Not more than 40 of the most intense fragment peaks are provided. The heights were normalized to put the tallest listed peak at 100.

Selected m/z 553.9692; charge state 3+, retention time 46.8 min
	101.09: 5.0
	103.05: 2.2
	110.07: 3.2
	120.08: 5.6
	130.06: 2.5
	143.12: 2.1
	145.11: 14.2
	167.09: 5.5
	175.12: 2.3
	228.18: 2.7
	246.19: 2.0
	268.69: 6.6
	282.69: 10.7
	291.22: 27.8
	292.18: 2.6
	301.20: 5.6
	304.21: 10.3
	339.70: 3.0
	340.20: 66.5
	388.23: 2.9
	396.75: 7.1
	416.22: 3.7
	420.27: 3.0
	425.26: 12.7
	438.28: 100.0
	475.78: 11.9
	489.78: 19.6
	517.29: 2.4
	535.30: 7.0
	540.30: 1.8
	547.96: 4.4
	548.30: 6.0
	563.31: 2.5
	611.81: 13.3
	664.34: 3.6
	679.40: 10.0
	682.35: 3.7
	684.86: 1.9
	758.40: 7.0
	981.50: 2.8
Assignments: 120.08 immonium F | 145.11 cleaved tag | 282.69 b2^2+ | 291.22 y1 | 292.18 b1 | 340.20 b3^2+ | 388.23 b4-NH3^2+ | 396.75 b4^2+ | 420.27 y2-H2O | 425.26 b5^2+ | 438.28 y2 | 489.78 b6^2+ | 535.30 y3-H2O | 547.96 p-H2O^3+ | 548.30 p-H2O^3+ isotope | 611.81 b8^2+ | 664.34 y4-H2O | 679.40 b3 | 682.35 y4 | 684.86 y9^2+ | 981.50 y7
Peptide call: [iTRAQ4plex]-FK[iTRAQ4plex]DLGEEN[Deamidated]FK[iTRAQ4plex]
Certainty: 99%
Modified residues: an iTRAQ 4-plex tag on the N-terminus, an iTRAQ 4-plex tag on K2, deamidation on N8 and an iTRAQ 4-plex tag on K10; Error: -1.4 ppm; Intensity explained: 80%; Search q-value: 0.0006; Protein: Albumin (ALB, P02768); Position in protein: 35-44; Taxon: Homo sapiens; Observed mass: 1658.886 Da

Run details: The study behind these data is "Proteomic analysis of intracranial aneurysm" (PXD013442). Derived from Homo sapiens. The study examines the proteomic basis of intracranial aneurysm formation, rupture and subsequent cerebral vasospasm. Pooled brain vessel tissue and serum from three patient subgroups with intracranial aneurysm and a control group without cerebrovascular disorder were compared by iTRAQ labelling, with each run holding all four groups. Experimental condition: material: brain vessel tissue; groups in itraq mix: control and three intracranial aneurysm subgroups (pooled). Protease: trypsin. Mass spectrometer LTQ Orbitrap, fragmentation HCD.